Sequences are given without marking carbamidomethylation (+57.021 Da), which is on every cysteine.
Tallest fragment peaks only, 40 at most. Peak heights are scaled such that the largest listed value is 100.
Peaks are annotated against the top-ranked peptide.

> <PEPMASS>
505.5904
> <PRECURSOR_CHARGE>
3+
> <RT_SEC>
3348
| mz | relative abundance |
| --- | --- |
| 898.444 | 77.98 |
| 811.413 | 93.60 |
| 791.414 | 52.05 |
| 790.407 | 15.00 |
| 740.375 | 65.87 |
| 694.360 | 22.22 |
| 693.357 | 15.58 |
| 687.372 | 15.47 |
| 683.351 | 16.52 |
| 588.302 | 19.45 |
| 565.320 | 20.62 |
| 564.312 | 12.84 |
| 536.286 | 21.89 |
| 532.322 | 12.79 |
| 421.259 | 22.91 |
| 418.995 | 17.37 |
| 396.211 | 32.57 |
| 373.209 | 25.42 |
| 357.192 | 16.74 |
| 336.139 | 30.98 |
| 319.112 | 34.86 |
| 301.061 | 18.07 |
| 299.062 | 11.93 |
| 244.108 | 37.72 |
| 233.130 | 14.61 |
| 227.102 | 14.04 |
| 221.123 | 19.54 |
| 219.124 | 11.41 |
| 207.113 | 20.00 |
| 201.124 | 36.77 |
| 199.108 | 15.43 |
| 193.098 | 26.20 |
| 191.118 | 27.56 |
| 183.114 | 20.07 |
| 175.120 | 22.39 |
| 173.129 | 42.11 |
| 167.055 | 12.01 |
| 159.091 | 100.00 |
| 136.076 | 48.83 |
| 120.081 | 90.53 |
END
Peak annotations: 373.209: y3, 588.302: y5, 687.372: y6, 193.098: a2, 120.081: immonium F, 136.076: immonium Y
Best candidate: GYLSPYFVTNPEK
Certainty: probable, 90%
Next best: none in contention
Modifications: none
Theoretical neutral mass: 1513.7453 Da
Error: +2.7 ppm
Share of listed intensity explained: 18%
Backbone bonds with an ion: 3 of 12
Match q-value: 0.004
Protein match: Chaperonin GroEL (groEL, P0CB35)
Protein positions: 198-210
Neutral mass: 1513.749 Da
Another precursor seems to contribute: LSAGFDVFR [z=2] - 175.120: y1, 201.124: b2, 421.259: y3, 536.286: y4, 683.351: y5, 740.375: y6, 811.413: y7, 898.444: y8

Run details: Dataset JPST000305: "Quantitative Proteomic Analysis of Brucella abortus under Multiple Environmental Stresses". Derived from Brucella abortus. Sample conditions: strain: 104-M; material: cells. Protease used: trypsin. Spectrometer: Q Exactive.